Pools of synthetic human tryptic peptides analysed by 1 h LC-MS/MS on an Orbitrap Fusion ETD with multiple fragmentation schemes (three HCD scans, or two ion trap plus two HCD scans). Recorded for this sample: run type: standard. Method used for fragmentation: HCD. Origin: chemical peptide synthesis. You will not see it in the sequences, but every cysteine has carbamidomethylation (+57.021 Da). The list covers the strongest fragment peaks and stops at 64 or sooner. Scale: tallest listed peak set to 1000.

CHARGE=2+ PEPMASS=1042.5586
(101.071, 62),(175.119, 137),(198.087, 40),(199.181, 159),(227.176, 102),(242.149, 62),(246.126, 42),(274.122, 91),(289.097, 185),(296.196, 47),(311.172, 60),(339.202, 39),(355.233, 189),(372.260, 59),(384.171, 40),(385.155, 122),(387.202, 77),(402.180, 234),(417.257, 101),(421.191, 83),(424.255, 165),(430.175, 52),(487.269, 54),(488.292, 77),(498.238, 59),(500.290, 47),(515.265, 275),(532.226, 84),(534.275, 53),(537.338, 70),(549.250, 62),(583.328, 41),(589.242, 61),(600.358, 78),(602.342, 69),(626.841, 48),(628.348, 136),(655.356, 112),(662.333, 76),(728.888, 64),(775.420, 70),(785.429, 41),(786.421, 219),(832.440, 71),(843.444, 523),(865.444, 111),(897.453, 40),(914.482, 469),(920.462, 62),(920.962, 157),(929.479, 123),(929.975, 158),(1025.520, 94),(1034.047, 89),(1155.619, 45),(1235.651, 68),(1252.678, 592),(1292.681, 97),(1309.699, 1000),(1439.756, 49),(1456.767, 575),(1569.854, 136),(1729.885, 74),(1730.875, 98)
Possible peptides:
* LIQCLFGPLQAGPSNAGGKR	99%
PTMs: only the fixed ones
Bonds covered: 14 of 19
Measured neutral mass: 2083.103 Da
Residues whose order the peaks leave open: L9-Q10, P13-S14, G17-K19
Peak identities: 175.12 y1; 417.26 y4; 488.29 y5; 602.34 y6; 786.42 y8; 843.44 y9; 914.48 y10; 1155.62 y12; 1252.68 y13; 626.84 y13^2+; 1309.70 y14; 655.36 y14^2+; 1456.77 y15; 728.89 y15^2+; 1569.85 y16; 785.43 y16^2+; 1729.89 y17; 865.44 y17^2+; 227.18 b2; 355.23 b3; 515.27 b4; 628.35 b5; 775.42 b6; 832.44 b7; 897.45 y10-NH3; 1025.52 y11-NH3; 1235.65 y13-NH3; 1292.68 y14-NH3; 1439.76 y15-NH3; 920.46 y18-H2O^2+; 920.96 y18-NH3^2+; 498.24 b4-NH3; 199.18 a2; 487.27 a4; 600.36 a5; 1034.05 precursor-NH3^2+; 242.15 internal-IQ; 246.13 internal-CL-CO; 274.12 internal-CL; 289.10 internal-QC; 339.20 internal-PLQ; 402.18 internal-IQC; 421.19 internal-CLF; 549.25 internal-QCLF; 101.07 immonium Q; 1730.88 y17 13C